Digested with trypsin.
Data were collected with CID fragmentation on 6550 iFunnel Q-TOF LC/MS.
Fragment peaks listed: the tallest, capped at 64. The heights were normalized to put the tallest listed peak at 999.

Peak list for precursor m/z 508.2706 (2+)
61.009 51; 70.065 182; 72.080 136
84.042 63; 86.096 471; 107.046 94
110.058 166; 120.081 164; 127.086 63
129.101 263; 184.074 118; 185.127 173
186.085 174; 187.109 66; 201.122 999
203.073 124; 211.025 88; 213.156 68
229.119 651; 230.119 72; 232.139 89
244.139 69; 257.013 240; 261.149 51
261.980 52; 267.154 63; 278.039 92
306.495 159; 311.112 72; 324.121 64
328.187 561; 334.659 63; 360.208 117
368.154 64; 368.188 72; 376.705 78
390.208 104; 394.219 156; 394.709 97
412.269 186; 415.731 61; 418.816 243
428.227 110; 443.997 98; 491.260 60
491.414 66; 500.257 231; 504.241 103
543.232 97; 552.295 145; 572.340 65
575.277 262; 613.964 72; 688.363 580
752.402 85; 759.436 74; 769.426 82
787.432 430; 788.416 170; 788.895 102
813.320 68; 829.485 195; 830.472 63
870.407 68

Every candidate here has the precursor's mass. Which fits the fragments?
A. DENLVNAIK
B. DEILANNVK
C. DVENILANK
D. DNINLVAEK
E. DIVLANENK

E, which is DIVLANENK. Series b and y, matched ions: 0 for A, 0 for B, 0 for C, 0 for D and 7 for E.

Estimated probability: 0.90
Ion assignments: 72.080 [immonium V], 86.096 [immonium L/I], 129.101 [y_1-18], 185.127 [internal-LA], 186.085 [internal-AN], 201.122 [a_2], 229.119 [b_2], 328.187 [b_3], 394.219 [y_7^2+], 504.241 [y_4], 575.277 [y_5], 688.363 [y_6], 769.426 [y_7-18], 787.432 [y_7]